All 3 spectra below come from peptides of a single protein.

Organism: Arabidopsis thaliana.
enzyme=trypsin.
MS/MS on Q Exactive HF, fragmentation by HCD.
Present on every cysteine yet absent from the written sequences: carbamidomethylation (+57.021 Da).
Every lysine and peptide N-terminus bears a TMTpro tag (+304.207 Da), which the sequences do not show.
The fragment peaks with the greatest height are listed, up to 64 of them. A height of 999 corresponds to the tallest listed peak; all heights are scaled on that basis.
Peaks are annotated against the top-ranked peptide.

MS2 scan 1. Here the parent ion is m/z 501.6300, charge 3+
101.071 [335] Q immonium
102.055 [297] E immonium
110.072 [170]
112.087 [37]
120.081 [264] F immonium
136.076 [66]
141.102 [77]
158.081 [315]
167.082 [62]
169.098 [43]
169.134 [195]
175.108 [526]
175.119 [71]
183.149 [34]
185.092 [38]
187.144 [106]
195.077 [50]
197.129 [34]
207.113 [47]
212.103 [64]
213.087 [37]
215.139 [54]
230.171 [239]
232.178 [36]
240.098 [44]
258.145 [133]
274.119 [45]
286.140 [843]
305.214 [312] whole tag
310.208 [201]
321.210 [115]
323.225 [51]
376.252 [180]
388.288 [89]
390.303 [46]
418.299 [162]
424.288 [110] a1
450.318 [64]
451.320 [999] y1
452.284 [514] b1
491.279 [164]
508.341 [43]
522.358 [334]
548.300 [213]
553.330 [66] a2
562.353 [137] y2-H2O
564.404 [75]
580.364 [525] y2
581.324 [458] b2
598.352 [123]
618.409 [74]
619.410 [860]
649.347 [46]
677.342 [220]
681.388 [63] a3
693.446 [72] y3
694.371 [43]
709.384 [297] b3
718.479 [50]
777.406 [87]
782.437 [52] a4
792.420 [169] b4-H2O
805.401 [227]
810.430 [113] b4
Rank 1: FEQTIEK 99%

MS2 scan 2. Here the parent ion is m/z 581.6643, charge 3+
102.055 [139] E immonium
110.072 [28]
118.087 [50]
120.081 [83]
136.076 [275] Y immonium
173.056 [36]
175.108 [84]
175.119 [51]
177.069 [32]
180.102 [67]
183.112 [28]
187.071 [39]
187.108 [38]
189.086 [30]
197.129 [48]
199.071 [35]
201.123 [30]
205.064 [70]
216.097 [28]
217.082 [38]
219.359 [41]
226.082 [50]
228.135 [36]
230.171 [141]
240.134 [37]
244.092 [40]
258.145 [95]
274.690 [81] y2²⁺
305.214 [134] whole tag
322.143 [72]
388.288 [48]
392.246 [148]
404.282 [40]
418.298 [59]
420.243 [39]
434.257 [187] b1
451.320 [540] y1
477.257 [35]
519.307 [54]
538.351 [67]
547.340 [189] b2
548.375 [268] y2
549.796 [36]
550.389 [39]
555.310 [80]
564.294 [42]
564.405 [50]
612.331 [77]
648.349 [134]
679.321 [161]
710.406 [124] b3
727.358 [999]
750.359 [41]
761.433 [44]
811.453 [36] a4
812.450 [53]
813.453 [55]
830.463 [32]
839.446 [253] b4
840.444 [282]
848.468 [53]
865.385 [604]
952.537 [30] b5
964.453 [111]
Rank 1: EIYELNEPK 99%

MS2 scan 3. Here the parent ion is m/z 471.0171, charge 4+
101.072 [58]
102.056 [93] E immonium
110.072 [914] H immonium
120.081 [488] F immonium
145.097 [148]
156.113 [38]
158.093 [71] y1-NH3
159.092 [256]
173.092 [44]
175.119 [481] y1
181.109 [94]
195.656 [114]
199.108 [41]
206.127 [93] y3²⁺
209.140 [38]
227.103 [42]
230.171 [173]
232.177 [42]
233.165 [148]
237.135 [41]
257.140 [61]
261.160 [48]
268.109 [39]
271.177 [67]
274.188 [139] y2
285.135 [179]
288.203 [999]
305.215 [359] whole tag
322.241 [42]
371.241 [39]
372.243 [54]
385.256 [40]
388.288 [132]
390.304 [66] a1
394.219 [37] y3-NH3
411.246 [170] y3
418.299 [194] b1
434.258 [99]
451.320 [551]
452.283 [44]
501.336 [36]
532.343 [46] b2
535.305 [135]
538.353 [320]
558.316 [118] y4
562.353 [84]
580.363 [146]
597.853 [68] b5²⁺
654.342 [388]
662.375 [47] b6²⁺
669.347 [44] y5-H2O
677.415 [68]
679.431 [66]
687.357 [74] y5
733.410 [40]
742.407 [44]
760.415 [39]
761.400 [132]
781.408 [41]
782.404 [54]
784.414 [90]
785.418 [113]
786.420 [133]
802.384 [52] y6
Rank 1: INKDDEFHVR 99%

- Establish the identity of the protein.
  Protein TIC 214 (TIC214, P56785).